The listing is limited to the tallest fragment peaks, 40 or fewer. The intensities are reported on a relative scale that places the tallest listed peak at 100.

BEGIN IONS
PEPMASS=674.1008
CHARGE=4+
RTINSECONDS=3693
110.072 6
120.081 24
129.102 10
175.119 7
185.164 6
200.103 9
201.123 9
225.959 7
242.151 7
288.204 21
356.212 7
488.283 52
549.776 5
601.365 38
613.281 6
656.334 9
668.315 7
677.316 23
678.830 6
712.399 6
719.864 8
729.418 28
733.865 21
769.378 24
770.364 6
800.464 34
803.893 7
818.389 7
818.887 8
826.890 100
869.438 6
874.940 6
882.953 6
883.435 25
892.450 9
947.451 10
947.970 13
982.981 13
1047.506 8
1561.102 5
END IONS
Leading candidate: KLEGDSTELHDQIADLQAQIAELR
Match probability: 99%
Modified residues: none | Share of listed intensity explained: 75% | Backbone bonds with an ion: 12 of 23 | Neutral mass: 2692.374 Da
Explained peaks: 110.072 immonium H; 175.119 y1; 200.103 int QA; 242.151 int QI; 288.204 y2; 356.212 y6-H2O^2; 488.283 y4; 601.365 y5; 613.281 b11^2; 668.315 b12-H2O^2; 677.316 b12^2; 712.399 y6-NH3; 729.418 y6; 733.865 b13^2; 769.378 b14^2; 800.464 y7; 818.389 b15-NH3^2; 818.887 b15-NH3^2+i; 826.890 b15^2; 883.435 b16^2; 947.451 b17^2; 982.981 b18^2

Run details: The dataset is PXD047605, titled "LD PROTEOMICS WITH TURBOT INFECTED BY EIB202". The sample was prepared from Scophthalmus maximus. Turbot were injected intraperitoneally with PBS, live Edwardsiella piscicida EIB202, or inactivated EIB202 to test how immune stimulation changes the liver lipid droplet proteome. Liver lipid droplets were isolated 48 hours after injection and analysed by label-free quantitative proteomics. Protein cleavage by trypsin. Note that the data were acquired on Q Exactive HF with HCD fragmentation.